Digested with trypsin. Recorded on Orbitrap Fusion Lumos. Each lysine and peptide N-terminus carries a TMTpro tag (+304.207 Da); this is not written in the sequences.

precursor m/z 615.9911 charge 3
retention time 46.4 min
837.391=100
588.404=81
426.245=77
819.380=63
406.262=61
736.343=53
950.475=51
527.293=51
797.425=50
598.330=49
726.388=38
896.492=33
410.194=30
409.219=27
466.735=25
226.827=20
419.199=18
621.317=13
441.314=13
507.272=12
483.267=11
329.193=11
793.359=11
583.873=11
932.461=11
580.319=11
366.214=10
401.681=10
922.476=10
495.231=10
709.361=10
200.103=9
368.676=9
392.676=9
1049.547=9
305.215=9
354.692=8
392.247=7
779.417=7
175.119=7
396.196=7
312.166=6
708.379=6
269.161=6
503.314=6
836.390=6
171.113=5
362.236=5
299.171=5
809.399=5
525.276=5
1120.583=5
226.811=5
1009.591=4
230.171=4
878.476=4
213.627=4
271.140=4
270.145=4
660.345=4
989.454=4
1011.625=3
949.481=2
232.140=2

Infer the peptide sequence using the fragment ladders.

Neutral precursor mass: 1844.951 Da, from m/z 615.9911 at charge 3+.

Stepping through the y ions from the C-terminus, beginning from water plus a proton (19.018):
y1 175.119: +156.101 = R
y2 232.140: +57.021 = G
y3 329.193: +97.053 = P
y4 426.245: +97.052 = P
y5 527.293: +101.048 = T
y6 598.330: +71.037 = A
y7 726.388: +128.058 = Q
y8 797.425: +71.037 = A
y9 896.492: +99.067 = V
Last y ion to MH+: 949.47 = a gap, not read here

b series, read from the N-terminus, starting from a proton (1.007):
b1 392.247: +391.240 = S with the terminal +304.21
b2 507.272: +115.025 = D
b3 621.317: +114.045 = N
b4 736.343: +115.026 = D
b5 837.391: +101.048 = T
b6 950.475: +113.084 = L/I
b7 1049.547: +99.072 = V
b8 1120.583: +71.036 = A

Result: SDNDTIVAQATPPGR, 1844.955 Da (calculated). Caveat: nothing in these steps tells L from I.

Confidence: very strong, 99%
What each peak is: 171.113: int(VA); 175.119: y1; 200.103: int(AQ); 213.627: y4++; 232.140: y2; 270.145: int(ATP); 271.140: int(AQA); 299.171: int(VAQ); 305.215: whole tag; 312.166: y3-NH3; 329.193: y3; 354.692: y7-H2O++; 392.247: b1; 409.219: y4-NH3; 426.245: y4; 507.272: b2; 527.293: y5; 580.319: y6-H2O; 598.330: y6; 621.317: b3; 708.379: y7-H2O; 709.361: y7-NH3; 726.388: y7; 736.343: b4; 779.417: y8-H2O; 797.425: y8; 809.399: a5; 819.380: b5-H2O; 837.391: b5; 878.476: y9-H2O; 896.492: y9; 922.476: a6; 932.461: b6-H2O; 950.475: b6; 1049.547: b7; 1120.583: b8